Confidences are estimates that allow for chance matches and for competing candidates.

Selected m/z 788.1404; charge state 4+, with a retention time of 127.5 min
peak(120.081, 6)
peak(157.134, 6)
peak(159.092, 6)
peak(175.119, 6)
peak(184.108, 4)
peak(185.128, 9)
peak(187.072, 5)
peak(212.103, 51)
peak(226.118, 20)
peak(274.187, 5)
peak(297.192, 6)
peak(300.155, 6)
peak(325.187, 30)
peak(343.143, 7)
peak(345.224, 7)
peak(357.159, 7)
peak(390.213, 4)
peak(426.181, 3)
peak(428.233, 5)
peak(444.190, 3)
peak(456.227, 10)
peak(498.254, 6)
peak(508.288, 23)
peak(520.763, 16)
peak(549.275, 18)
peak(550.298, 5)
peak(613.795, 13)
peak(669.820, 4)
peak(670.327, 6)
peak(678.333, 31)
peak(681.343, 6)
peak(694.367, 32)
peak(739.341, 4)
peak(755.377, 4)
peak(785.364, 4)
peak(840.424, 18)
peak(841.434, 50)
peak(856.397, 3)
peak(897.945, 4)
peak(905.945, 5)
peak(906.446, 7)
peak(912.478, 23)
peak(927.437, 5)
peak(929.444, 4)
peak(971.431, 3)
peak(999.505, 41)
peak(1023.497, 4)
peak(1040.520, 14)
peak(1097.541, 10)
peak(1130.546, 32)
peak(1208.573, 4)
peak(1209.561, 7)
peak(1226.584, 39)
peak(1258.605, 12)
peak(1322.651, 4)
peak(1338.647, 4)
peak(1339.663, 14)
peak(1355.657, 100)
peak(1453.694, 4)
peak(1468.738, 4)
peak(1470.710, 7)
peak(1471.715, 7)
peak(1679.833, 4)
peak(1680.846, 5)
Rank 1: IAATME[Dehydrated]NAQKGEIMPNIPQMSAFWYAVR
Confidence: 0.45
Other possibilities: IAAT[Dehydrated]MENAQKGEIMPNIPQMSAFWYAVR (confidence 0.35)
Neutral mass: 3148.532 Da
Fragment ions (best match):
peak(120.081, 6) immonium F
peak(157.134, 6) a2
peak(159.092, 6) immonium W
peak(175.119, 6) y1
peak(184.108, 4) int. PN-CO
peak(185.128, 9) b2
peak(187.072, 5) int. GE
peak(212.103, 51) int. PN
peak(226.118, 20) int. PQ
peak(274.187, 5) y2
peak(297.192, 6) ?
peak(300.155, 6) int. GEI
peak(325.187, 30) int. PNI
peak(343.143, 7) int. MPN
peak(345.224, 7) y3
peak(357.159, 7) int. PQM
peak(390.213, 4) ?
peak(426.181, 3) ?
peak(428.233, 5) ?
peak(444.190, 3) int. PQMS
peak(456.227, 10) int. IMPN
peak(498.254, 6) ?
peak(508.288, 23) y4
peak(520.763, 16) b10²⁺
peak(549.275, 18) b11²⁺
peak(550.298, 5) int. PNIPQ
peak(613.795, 13) b12²⁺
peak(669.820, 4) y11-NH3²⁺
peak(670.327, 6) y11-NH3²⁺ 13C
peak(678.333, 31) y11²⁺
peak(681.343, 6) int. PNIPQM
peak(694.367, 32) y5
peak(739.341, 4) ?
peak(755.377, 4) ?
peak(785.364, 4) ?
peak(840.424, 18) y14²⁺
peak(841.434, 50) y6
peak(856.397, 3) ?
peak(897.945, 4) b17²⁺
peak(905.945, 5) y15²⁺
peak(906.446, 7) y15²⁺ 13C
peak(912.478, 23) y7
peak(927.437, 5) ?
peak(929.444, 4) ?
peak(971.431, 3) ?
peak(999.505, 41) y8
peak(1023.497, 4) b10-NH3
peak(1040.520, 14) b10
peak(1097.541, 10) b11
peak(1130.546, 32) y9
peak(1208.573, 4) b12-H2O
peak(1209.561, 7) b12-NH3
peak(1226.584, 39) b12
peak(1258.605, 12) y10
peak(1322.651, 4) b13-NH3
peak(1338.647, 4) ?
peak(1339.663, 14) b13
peak(1355.657, 100) y11
peak(1453.694, 4) b14-NH3
peak(1468.738, 4) y12
peak(1470.710, 7) b14
peak(1471.715, 7) b14 13C
peak(1679.833, 4) y14
peak(1680.846, 5) y14 13C

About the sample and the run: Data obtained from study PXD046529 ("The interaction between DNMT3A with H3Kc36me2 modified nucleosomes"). The sample analysed here came from Homo sapiens. Sample conditions: material: recombinant DNMT3A1 (1-427) in complex with H3Kc36me2 nucleosomes; treatment: EDC/sulfo-NHS cross-linking; extract: gel bands above DNMT3A1 1-427, tryptic digest. Protease: trypsin. The peptides were measured on Orbitrap Fusion Lumos.